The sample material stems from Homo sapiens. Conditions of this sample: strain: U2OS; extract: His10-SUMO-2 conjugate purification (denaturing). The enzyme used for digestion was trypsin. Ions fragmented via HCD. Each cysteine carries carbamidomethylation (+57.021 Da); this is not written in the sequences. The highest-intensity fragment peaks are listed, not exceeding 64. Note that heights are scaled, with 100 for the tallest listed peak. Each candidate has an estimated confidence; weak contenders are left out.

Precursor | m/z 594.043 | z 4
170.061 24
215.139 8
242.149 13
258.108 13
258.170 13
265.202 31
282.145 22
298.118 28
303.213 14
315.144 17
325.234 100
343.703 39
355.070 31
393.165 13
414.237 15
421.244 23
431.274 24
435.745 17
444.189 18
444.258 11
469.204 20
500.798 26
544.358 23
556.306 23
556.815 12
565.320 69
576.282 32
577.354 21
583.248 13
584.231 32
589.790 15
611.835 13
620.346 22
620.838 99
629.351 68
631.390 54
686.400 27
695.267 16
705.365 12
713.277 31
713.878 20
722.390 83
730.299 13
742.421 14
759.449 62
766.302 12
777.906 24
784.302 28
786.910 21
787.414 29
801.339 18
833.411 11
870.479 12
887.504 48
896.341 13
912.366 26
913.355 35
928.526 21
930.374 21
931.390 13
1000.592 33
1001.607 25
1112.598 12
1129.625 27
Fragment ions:
303.21,y2
431.27,y3
544.36,y4
631.39,y5
759.45,y6
887.50,y7
444.26,y7^2
1000.59,y8
500.80,y8^2
1129.63,y9
565.32,y9^2
629.35,y10^2
722.39,y11^2
786.91,y12^2
730.30,b6
801.34,b7
930.37,b8
742.42,y6-17
870.48,y7-17
435.75,y7-17^2
1112.60,y9-17
620.35,y10-18^2
620.84,y10-17^2
713.88,y11-17^2
777.91,y12-18^2
469.20,b4-17
583.25,b5-18
584.23,b5-17
713.28,b6-17
784.30,b7-17
912.37,b8-18
913.36,b8-17
589.79,precursor-17^4
242.15,internal LQ
258.11,internal QE
315.14,internal WQ
444.19,internal EWQ
787.41,y12^2 M+1
Sequences that fit:
* QNKDDEAEWQELQQSIQRK (99%)
Modified residues: none; Matched intensity: 65%; Protein match: Translocation protein SEC63 homolog (SEC63, Q9UGP8)